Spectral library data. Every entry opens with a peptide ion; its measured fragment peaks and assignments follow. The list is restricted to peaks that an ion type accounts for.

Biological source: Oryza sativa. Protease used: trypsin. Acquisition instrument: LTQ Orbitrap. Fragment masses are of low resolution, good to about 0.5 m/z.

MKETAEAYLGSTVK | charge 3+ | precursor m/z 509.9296
Ion at 302.8, int. 10 <y6++>
Ion at 381.1, int. 11 <b7++>
Ion at 384.2, int. 12 <y7++>
Ion at 419.7, int. 4 <y8++>
Ion at 434.3, int. 7 <y4>
Ion at 462.6, int. 18 <b8++>
Ion at 484.2, int. 4 <y9++>
Ion at 491.3, int. 100 <y5>
Ion at 492.3, int. 6 <y5 13C>
Ion at 519.3, int. 5 <b9++>
Ion at 547.9, int. 4 <b10++>
Ion at 604.3, int. 31 <y6>
Ion at 605.3, int. 2 <y6 13C>
Ion at 690.3, int. 9 <b6>
Ion at 699.0, int. 4 <y13++>
Ion at 761.3, int. 12 <b7>
Ion at 767.4, int. 12 <y7>
Ion at 838.3, int. 4 <y8>
Ion at 924.3, int. 17 <b8>
Confidence: 99%